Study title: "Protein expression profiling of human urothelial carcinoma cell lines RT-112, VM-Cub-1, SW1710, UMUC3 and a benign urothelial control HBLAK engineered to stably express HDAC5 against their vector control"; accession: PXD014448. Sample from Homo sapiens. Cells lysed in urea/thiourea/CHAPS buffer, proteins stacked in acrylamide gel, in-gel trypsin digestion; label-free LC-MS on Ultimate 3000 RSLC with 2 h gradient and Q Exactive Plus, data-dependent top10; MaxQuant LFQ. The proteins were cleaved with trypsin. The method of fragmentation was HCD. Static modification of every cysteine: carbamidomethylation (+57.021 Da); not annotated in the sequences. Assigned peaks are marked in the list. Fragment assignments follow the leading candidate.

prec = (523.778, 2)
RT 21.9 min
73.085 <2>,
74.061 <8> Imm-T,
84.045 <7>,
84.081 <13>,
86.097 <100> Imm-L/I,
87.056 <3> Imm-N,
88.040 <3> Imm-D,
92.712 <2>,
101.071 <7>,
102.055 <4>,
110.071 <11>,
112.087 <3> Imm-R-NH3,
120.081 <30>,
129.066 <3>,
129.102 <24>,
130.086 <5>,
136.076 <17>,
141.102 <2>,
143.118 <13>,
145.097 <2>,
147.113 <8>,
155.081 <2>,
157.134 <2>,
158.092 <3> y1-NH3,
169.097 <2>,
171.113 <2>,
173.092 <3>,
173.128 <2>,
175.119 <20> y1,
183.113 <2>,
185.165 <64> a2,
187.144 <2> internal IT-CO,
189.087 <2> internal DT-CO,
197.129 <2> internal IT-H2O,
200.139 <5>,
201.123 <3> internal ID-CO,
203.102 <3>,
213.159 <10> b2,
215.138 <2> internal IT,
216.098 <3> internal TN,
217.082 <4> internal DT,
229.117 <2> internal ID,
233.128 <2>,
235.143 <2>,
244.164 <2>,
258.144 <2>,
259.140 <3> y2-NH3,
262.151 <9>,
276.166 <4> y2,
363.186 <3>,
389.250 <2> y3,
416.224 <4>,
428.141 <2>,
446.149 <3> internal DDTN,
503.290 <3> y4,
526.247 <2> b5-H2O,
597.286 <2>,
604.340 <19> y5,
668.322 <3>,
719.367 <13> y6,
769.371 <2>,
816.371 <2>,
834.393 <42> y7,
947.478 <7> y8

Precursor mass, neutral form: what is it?
The value is 1045.541 Da, the product of (m/z − 1.00728) and 2.

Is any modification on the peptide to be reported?
None.

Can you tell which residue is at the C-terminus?
Arginine, written R.

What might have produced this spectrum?
VIDDTNITR - 0.99